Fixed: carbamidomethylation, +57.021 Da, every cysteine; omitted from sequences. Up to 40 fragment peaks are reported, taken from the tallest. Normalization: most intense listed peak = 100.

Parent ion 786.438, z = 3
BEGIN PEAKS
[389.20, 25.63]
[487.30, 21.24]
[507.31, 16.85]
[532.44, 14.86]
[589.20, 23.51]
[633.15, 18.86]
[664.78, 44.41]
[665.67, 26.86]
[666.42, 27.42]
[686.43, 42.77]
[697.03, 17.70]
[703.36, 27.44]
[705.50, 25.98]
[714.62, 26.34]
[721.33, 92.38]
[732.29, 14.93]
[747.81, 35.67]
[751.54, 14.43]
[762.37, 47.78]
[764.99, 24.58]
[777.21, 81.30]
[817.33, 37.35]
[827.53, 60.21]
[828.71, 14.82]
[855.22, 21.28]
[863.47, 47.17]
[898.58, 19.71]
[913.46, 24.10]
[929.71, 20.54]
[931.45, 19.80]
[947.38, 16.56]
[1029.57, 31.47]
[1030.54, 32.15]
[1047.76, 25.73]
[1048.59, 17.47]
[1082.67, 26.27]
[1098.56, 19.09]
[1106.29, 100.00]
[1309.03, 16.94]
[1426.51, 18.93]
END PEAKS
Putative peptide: LSYTPAAIVLPNSVQDVETLVK [90%]
Mods: none
Chemical formula: C107H177N25O34
Share of listed intensity explained: 53%
Backbone bonds with an ion: 11 of 21
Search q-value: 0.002
Protein match: Glucooligosaccharide oxidase (M408DRAFT_76279, A0A0C3AW24)
Location: 68-89
Measured neutral mass: 2356.292 Da
Order not shown by the fragments: L1-T4, P11-S13, Q15-V17, E18-V21
Fragment assignments: 1106.29 b21++ | 721.33 y13++ | 827.53 y15++ | 863.47 y16++ | 664.78 y12++ or b13++ | 686.43 b7-H2O | 817.33 b8 | 1030.54 y9 | 1029.57 b10 | 1047.76 b20-H2O++ | 913.46 y8-H2O | 589.20 y5 | 931.45 y8 | 898.58 y17++ | 1426.51 b14 | 633.15 b6 | 947.38 y18++

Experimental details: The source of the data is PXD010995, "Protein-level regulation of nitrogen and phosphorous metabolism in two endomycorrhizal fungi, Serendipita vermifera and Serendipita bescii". In terms of species, the sample is from Serendipita vermifera MAFF 305830. Protein cleavage by trypsin. Fragments were measured at unit resolution, so match them within 0.5 m/z.